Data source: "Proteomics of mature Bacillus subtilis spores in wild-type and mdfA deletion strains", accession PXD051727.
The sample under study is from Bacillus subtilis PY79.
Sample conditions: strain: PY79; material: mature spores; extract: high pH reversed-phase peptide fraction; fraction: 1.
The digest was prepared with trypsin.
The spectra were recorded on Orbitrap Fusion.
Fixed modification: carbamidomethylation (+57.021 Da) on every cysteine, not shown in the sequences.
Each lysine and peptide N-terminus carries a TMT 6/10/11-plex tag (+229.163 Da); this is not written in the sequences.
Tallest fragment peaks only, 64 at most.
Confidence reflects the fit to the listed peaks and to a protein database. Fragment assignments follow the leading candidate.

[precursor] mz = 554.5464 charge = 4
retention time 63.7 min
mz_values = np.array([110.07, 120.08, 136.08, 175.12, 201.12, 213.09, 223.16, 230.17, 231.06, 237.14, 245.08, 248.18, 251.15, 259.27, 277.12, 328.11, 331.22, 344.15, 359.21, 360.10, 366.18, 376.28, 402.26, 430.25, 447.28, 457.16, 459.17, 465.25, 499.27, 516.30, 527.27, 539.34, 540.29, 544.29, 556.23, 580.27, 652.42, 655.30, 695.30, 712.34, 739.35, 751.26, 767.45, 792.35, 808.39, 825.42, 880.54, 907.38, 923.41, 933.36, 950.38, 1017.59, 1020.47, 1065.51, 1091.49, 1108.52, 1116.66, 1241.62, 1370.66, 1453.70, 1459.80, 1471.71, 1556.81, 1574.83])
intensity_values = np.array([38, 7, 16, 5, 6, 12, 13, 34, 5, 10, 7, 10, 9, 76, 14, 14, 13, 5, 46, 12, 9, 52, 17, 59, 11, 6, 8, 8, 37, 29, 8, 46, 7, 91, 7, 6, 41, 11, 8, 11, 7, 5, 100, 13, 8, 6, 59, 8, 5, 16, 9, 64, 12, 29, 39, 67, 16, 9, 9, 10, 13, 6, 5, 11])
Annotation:
* 110.07 = immonium H
* 136.08 = immonium Y
* 213.09 = internal PN(deam)
* 223.16 = internal HI-CO
* 230.17 = intact tag
* 231.06 = internal N(deam)D
* 237.14 = internal VH
* 245.08 = internal DE
* 251.15 = internal HI
* 328.11 = internal PN(deam)D
* 331.22 = a1
* 344.15 = internal DEV
* 359.21 = b1
* 360.10 = internal N(deam)DE
* 366.18 = internal HID
* 376.28 = y1
* 402.26 = a2
* 430.25 = b2
* 457.16 = internal PN(deam)DE
* 459.17 = internal N(deam)DEV
* 465.25 = internal EVVH
* 516.30 = a3
* 527.27 = b3-NH3
* 539.34 = y2
* 544.29 = b3
* 556.23 = internal PN(deam)DEV
* 652.42 = y3
* 655.30 = internal PN(deam)DEVV
* 739.35 = b5-NH3
* 767.45 = y4
* 880.54 = y5
* 1017.59 = y6
* 1116.66 = y7
* 1459.80 = y10
* 1556.81 = y11-H2O
* 1574.83 = y11
Suggested sequence: EANPN(deam)DEVVHIDLYK (0.90)
Mods: deamidation on N5; Formula: C93[13C]8H157N21[15N]2O32; Monoisotopic mass: 2214.1574 Da; Cleavages seen: 12 of 14; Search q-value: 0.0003; Measured neutral mass: 2214.156 Da; Stretches of unproven order: D6-V8